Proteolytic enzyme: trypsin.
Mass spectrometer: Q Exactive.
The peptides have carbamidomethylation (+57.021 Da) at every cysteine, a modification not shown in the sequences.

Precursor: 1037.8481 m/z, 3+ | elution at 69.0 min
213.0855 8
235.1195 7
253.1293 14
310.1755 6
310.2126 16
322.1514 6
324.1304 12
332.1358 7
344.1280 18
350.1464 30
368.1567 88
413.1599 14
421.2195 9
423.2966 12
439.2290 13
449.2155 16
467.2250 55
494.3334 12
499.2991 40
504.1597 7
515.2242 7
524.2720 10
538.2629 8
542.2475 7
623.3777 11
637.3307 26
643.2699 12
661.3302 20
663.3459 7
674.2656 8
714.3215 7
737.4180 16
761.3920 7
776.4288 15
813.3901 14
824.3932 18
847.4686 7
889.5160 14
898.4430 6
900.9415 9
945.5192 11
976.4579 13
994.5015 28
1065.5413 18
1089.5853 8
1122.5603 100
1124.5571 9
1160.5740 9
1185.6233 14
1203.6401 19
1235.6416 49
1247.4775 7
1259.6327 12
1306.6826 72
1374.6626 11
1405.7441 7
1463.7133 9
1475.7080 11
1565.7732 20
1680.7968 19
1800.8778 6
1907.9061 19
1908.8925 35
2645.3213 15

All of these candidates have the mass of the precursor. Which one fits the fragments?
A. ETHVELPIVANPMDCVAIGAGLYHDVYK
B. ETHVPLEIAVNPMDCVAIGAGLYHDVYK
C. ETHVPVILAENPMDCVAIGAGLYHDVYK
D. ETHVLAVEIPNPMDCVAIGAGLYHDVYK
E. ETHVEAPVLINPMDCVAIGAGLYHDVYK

C, ETHVPVILAENPMDCVAIGAGLYHDVYK.

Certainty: confident
Fragment ions:
- 213.0855: b2-18
- 310.1755: y2
- 310.2126: int(PVI)
- 344.1280: int(PMD)
- 350.1464: b3-18
- 368.1567: b3
- 423.2966: int(PVIL)
- 439.2290: a4
- 449.2155: b4-18
- 467.2250: b4
- 494.3334: int(PVILA)
- 504.1597: int(PMDC)
- 515.2242: int(YHDV)
- 524.2720: y4
- 623.3777: int(PVILAE)
- 661.3302: y5
- 663.3459: b6
- 674.2656: int(PMDCVA)
- 776.4288: b7
- 824.3932: y6
- 889.5160: b8
- 994.5015: y8
- 1065.5413: y9
- 1089.5853: b10
- 1122.5603: y10
- 1185.6233: b11-18
- 1203.6401: b11
- 1235.6416: y11
- 1306.6826: y12
- 1405.7441: y13
- 1565.7732: y14
- 1680.7968: y15
- 1908.8925: y17
- 2645.3213: y24